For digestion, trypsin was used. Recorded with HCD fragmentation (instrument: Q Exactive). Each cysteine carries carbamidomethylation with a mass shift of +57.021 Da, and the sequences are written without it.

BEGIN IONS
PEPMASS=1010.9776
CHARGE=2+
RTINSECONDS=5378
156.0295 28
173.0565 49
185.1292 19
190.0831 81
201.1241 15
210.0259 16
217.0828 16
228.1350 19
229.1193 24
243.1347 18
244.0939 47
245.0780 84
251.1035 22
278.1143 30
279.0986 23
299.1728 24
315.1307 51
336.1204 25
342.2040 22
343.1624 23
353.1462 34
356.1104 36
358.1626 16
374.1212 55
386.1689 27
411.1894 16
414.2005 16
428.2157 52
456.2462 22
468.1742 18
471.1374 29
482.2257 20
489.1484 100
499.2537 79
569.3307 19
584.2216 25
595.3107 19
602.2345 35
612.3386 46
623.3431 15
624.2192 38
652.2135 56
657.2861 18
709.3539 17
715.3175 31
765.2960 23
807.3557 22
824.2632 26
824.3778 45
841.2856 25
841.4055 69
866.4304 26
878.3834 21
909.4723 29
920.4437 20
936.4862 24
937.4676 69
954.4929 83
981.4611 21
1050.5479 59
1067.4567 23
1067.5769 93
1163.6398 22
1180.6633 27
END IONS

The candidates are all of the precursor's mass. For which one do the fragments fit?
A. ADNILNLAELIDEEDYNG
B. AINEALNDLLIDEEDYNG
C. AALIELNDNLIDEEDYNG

Result: B, AINEALNDLLIDEEDYNG.

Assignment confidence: 0.99
Fragment ions: 190.0831 = y2+; 353.1462 = y3+; 468.1742 = y4+; 841.2856 = y7+; 1067.4567 = y9+; 185.1292 = b2+; 299.1728 = b3+; 428.2157 = b4+; 499.2537 = b5+; 612.3386 = b6+; 841.4055 = b8+; 954.4929 = b9+; 1067.5769 = b10+; 1180.6633 = b11+; 173.0565 = y2-NH3+; 336.1204 = y3-NH3+; 824.2632 = y7-NH3+; 411.1894 = b4-NH3+; 482.2257 = b5-NH3+; 595.3107 = b6-NH3+; 709.3539 = b7-NH3+; 824.3778 = b8-NH3+; 936.4862 = b9-H2O+; 937.4676 = b9-NH3+; 1050.5479 = b10-NH3+; 1163.6398 = b11-NH3+; 201.1241 = internal DL-CO; 217.0828 = internal DE-CO; 228.1350 = internal IN; 229.1193 = internal DL; 244.0939 = internal NE; 245.0780 = internal DE; 251.1035 = internal DY-CO; 278.1143 = internal YN; 279.0986 = internal DY; 315.1307 = internal NEA; 342.2040 = internal DLL; 343.1624 = internal LND; 356.1104 = internal DEE-H2O; 358.1626 = internal IDE; 374.1212 = internal DEE; 414.2005 = internal ALND; 456.2462 = internal LNDL; 489.1484 = internal DEED